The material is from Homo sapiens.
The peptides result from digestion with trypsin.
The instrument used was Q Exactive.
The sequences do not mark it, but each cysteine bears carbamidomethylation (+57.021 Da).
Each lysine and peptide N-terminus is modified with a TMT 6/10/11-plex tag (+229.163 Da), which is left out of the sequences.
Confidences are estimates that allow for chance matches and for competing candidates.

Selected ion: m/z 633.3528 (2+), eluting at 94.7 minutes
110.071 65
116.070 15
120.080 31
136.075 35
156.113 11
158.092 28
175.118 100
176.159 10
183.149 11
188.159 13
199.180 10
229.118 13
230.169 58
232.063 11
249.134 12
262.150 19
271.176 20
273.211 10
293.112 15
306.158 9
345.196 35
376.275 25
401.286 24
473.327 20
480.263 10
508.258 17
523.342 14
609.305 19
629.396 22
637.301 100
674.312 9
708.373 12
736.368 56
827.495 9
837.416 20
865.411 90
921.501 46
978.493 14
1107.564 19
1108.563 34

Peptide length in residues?
Residue count: 8.

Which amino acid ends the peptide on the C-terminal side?
Arginine (R)

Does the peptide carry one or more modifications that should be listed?
No, there is none to report.

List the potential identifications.
DYEVELLR
Conf.: 0.99

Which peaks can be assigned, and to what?
136.075 immonium Y, 158.092 y1-17, 175.118 y1, 229.118 internal-EV, 230.169 whole tag, 271.176 y2-17, 293.112 internal-YE, 345.196 b1, 401.286 y3, 480.263 a2, 508.258 b2, 609.305 a3, 629.396 y5, 637.301 b3, 708.373 a4, 736.368 b4, 837.416 a5, 865.411 b5, 921.501 y7, 978.493 b6

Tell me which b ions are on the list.
b1, b2, b3, b4, b5 and b6.